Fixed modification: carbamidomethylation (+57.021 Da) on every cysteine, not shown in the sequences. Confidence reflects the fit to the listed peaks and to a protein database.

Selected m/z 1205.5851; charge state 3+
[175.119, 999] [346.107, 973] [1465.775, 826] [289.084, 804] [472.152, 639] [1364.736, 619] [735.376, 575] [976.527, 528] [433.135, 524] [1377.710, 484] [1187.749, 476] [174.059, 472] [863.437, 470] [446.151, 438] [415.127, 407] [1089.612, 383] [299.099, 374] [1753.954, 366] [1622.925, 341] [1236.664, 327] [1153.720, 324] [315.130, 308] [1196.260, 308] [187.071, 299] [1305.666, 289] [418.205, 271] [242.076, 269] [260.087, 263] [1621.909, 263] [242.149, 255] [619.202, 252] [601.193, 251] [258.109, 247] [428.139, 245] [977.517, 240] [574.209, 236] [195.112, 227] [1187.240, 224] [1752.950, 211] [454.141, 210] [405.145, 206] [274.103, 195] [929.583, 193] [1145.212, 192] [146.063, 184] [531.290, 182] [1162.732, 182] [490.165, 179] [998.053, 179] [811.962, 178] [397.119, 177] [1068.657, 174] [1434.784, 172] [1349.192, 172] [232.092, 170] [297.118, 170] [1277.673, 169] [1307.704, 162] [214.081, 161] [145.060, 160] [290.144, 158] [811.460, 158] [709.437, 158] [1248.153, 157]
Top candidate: (+28.03)-M(+15.99)DGSGEQLGSGGPTSSEQIMK(+28.03)TGAFLLQGFIQDR
Estimated confidence: tentative, 40%
Runners-up: -
Precursor neutral mass: 3613.733 Da
What each peak is:
[175.119, 999][y1+] [346.107, 973][?] [1465.775, 826][y13+] [289.084, 804][?] [472.152, 639][?] [1364.736, 619][y12+] [735.376, 575][y6+] [976.527, 528][y8+] [433.135, 524][?] [1377.710, 484][?] [1187.749, 476][?] [174.059, 472][?] [863.437, 470][y7+] [446.151, 438][?] [415.127, 407][?] [1089.612, 383][y9+] [299.099, 374][?] [1753.954, 366][y15+ M+1] [1622.925, 341][y14+ M+1] [1236.664, 327][y10+] [1153.720, 324][?] [315.130, 308][internal GEQ] [1196.260, 308][?] [187.071, 299][?] [1305.666, 289][?] [418.205, 271][y3+] [242.076, 269][internal DGS-H2O] [260.087, 263][internal DGS] [1621.909, 263][y14+] [242.149, 255][?] [619.202, 252][?] [601.193, 251][?] [258.109, 247][?] [428.139, 245][?] [977.517, 240][?] [574.209, 236][?] [195.112, 227][?] [1187.240, 224][?] [1752.950, 211][y15+] [454.141, 210][?] [405.145, 206][?] [274.103, 195][internal SGE] [929.583, 193][?] [1145.212, 192][?] [146.063, 184][?] [531.290, 182][y4+] [1162.732, 182][?] [490.165, 179][?] [998.053, 179][?] [811.962, 178][y14++ M+1] [397.119, 177][?] [1068.657, 174][?] [1434.784, 172][?] [1349.192, 172][?] [232.092, 170][?] [297.118, 170][internal GEQ-H2O] [1277.673, 169][?] [1307.704, 162][y11+] [214.081, 161][?] [145.060, 160][?] [290.144, 158][y2+] [811.460, 158][y14++] [709.437, 158][?] [1248.153, 157][y22++]

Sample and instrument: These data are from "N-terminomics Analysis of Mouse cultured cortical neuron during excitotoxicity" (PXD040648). Source organism: Mus musculus. Sample conditions: strain: C57BL/6; material: primary cortical neurons (embryonic, 7 days in vitro); medium: neurobasal medium with B27; extract: N-terminal peptide enrichment (TAILS); fraction: fraction 1. Digestion: trypsin. The fragmentation method was HCD, and the measurements were made on LTQ Orbitrap.